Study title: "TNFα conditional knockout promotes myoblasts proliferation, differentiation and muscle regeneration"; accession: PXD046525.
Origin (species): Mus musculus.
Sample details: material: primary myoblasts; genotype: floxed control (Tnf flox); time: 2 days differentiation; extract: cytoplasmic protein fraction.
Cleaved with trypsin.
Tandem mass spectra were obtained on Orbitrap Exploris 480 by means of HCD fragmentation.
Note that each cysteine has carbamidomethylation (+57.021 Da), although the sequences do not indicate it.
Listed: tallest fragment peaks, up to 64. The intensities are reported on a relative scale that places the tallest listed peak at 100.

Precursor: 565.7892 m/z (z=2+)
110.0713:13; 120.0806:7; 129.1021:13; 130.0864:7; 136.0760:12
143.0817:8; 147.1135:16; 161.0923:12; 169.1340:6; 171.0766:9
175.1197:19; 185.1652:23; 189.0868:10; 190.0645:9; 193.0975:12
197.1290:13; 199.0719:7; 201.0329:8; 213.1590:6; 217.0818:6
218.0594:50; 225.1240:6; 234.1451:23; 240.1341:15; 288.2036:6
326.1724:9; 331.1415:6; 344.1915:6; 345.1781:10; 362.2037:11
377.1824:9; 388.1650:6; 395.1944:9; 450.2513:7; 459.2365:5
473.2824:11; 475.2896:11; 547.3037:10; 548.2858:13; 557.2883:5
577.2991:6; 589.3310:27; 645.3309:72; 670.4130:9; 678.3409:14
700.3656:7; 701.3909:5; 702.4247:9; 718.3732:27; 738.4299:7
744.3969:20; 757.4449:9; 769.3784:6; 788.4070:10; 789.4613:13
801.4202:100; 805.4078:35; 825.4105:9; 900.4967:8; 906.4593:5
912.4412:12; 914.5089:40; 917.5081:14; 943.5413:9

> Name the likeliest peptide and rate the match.
(pyro)-QLTSENLQSK - very strong

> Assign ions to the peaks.
147.1135 = y1+; 234.1451 = y2+; 362.2037 = y3+; 475.2896 = y4+; 589.3310 = y5+; 718.3732 = y6+; 805.4078 = y7+; 906.4593 = y8+; 225.1240 = b2+; 326.1724 = b3+; 769.3784 = b7+; 129.1021 = y1-H2O+; 130.0864 = y1-NH3+; 344.1915 = y3-H2O+; 345.1781 = y3-NH3+; 700.3656 = y6-H2O+; 395.1944 = b4-H2O+; 197.1290 = a2+
Probably mixed in: GYSFTTTAER, 2+, precursor 566.77. Ions: 175.1197 = y1+; 577.2991 = y5+; 678.3409 = y6+; 825.4105 = y7+; 912.4412 = y8+